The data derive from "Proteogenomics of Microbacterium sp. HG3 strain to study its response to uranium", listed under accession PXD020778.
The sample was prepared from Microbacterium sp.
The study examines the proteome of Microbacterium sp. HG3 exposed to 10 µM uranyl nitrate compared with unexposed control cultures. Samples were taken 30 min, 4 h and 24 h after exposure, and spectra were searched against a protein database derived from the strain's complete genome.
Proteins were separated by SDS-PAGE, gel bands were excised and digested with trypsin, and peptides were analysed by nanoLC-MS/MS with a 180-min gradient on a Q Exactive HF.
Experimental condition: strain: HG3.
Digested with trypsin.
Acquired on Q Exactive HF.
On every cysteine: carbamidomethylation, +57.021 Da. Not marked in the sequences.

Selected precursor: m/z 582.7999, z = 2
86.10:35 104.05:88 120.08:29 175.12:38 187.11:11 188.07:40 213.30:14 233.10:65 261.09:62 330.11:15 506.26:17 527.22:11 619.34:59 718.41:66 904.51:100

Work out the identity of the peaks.
ion	m/z
y(1) +R	175.12
y(4) +TTE	506.26
y(5) +L	619.34
y(6) +V	718.41
y(8) +SV	904.51
b(2) +ME	261.09
b(3)-H2O	330.11
a(2)	233.10
internal-SV	187.11
immonium L/I	86.10
immonium M	104.05

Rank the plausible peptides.
* MESVVLTTER - 99%

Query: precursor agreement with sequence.
Calculated m/z 582.8001 implies an error of -0.3 ppm.

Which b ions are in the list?
b2.